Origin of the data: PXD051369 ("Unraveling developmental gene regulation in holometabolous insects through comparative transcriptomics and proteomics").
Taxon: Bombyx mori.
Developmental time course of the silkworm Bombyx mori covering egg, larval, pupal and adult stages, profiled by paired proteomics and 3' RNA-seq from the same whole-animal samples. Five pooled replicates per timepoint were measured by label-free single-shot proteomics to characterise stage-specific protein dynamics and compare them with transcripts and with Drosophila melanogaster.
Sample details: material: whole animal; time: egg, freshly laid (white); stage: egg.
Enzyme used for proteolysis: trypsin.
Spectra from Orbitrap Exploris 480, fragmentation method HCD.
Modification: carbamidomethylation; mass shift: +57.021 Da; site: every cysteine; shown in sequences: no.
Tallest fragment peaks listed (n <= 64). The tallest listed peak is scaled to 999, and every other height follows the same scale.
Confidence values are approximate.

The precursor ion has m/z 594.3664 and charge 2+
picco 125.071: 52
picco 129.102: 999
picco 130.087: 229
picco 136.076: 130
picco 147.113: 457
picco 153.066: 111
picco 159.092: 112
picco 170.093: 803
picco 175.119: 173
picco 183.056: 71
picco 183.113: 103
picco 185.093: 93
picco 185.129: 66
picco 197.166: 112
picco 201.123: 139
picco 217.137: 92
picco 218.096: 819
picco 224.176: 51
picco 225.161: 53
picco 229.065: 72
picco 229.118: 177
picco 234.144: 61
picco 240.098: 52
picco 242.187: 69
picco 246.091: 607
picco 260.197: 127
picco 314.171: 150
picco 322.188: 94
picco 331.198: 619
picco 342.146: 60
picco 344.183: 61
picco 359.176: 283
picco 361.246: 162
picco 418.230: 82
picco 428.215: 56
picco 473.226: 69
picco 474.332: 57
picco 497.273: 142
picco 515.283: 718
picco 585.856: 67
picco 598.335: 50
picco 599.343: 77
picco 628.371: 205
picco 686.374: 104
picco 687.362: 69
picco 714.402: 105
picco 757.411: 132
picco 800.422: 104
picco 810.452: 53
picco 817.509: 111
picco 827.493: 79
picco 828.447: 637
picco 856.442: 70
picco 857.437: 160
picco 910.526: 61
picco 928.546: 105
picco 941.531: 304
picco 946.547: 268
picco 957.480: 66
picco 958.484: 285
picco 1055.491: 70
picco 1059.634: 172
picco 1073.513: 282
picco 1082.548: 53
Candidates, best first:
* KLETELITLK, almost certain, 99%
PTMs: none
Molecular formula: C54H98N12O17
Precursor mass error: +0.8 ppm
Backbone bonds with an ion: 7 of 9
Protein match: Calcyclin-binding protein (101741265, A0A8R1WKK1)
Position in protein: 38-47
Species: Bombyx mori
Order taken from the database: T4-L6
Fragment ions: 129.102 [y1-H2O], 147.113 [y1], 946.547 [y8], 130.087 [y1-NH3], 1059.634 [y9], 361.246 [y3], 260.197 [y2], 817.509 [y7], 714.402 [b6], 928.546 [b8], 827.493 [b7], 242.187 [b2], 585.856 [prec-NH3++], 910.526 [b8-H2O], 474.332 [y4], 810.452 [b7-NH3], 225.161 [b2-NH3], 224.176 [b2-H2O]
Probably mixed in: NMIAELPSPSK (2+), giving 234.144 [y2], 246.091 [b2], 331.198 [y3], 359.176 [b3], 418.230 [y4], 515.283 [y5], 628.371 [y6], 757.411 [y7], 828.447 [y8], 941.531 [y9]